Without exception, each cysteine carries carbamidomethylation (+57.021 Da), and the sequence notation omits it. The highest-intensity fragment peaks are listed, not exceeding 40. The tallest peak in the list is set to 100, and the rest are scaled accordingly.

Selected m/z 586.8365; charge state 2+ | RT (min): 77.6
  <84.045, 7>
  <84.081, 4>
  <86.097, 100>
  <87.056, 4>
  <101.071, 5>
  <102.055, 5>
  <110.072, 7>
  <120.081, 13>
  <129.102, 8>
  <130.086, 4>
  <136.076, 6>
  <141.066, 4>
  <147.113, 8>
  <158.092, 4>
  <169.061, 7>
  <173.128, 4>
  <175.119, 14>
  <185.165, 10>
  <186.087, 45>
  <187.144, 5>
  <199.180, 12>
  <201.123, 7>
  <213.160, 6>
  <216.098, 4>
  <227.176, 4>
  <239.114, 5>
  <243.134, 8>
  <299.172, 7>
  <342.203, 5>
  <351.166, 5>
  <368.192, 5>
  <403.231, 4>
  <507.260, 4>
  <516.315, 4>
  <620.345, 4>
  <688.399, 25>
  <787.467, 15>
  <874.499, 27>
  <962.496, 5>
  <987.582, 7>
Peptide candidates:
  ANLSVTALLDR	0.99
Modifications: none
Molecular formula: C50H89N15O17
Theoretical neutral mass: 1171.6561 Da
Mass error: +2.0 ppm
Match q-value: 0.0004
Protein match: Hybrid cluster protein (GL50803_003042, A8BLL4)
Neutral mass: 1171.658 Da
Assignments: y1+ (175.12), y3+ (403.23), y4+ (516.32), y6+ (688.40), y7+ (787.47), y8+ (874.50), y9+ (987.58), b2+ (186.09), b3+ (299.17), b2-NH3+ (169.06), b4-H2O+ (368.19), a2+ (158.09), int LS-CO (173.13), int LL-CO (199.18), int LS (201.12), int LL (227.18), int LLD (342.20), L/I immonium (86.10), N immonium (87.06)

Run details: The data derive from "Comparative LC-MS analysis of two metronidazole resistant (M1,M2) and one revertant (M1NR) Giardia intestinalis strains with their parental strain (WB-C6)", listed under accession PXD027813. Species: Giardia lamblia ATCC 50803. Sample details: material: trophozoite cells; medium: TYI-S-33; strain: WB-C6; genotype: parental, metronidazole sensitive. Proteolysis was carried out with trypsin. Instrument: Q Exactive Plus; fragmentation: HCD.